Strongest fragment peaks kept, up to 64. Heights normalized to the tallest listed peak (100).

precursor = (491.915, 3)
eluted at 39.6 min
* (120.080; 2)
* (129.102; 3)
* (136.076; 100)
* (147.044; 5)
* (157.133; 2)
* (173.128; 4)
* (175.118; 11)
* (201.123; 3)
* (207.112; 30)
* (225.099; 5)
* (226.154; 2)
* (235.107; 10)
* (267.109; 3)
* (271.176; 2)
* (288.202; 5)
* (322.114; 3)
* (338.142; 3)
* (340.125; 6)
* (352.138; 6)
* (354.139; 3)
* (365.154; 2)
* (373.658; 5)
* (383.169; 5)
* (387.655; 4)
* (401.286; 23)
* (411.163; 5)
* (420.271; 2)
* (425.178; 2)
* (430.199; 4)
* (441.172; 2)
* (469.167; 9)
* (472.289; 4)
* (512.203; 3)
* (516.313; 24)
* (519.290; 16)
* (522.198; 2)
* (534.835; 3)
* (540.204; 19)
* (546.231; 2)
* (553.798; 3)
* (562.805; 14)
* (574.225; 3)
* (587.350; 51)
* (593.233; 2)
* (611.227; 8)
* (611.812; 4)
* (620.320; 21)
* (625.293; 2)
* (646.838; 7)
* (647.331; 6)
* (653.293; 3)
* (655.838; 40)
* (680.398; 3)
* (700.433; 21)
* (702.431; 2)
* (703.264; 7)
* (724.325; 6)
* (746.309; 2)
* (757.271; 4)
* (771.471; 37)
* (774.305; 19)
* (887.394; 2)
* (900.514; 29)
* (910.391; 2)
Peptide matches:
#1 YADSHEAIADLLR (very high)
Elemental formula: C64H100N18O22; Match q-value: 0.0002; Observed mass: 1472.723 Da; Stretches of unproven order: none
Fragment annotation: 136.076 -> immonium Y | 587.350 -> y5 | 655.838 -> y12(2+) | 771.471 -> y7 | 207.112 -> a2 | 900.514 -> y8 | 516.313 -> y4 | 401.286 -> y3 | 620.320 -> y11(2+) | 700.433 -> y6 | 774.305 -> b7 | 519.290 -> y9(2+) | 562.805 -> y10(2+) | 175.118 -> y1 | 235.107 -> b2 | 469.167 -> DSHE internal | 646.838 -> y12-H2O(2+) | 703.264 -> b6 | 340.125 -> DSH internal | 352.138 -> b6(2+) | 411.163 -> ADSH internal | 225.099 -> SH internal | 288.202 -> y2 | 387.655 -> b7(2+) | 611.812 -> y11-NH3(2+) | 354.139 -> SHE internal | 553.798 -> y10-H2O(2+) | 267.109 -> HE internal | 322.114 -> DSH-H2O internal | 574.225 -> b5 | 887.394 -> b8 | 271.176 -> y2-NH3 | 425.178 -> SHEA internal | 546.231 -> a5 | 746.309 -> a7

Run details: Proteolytic enzyme: trypsin. Measured on LTQ Orbitrap Elite (HCD).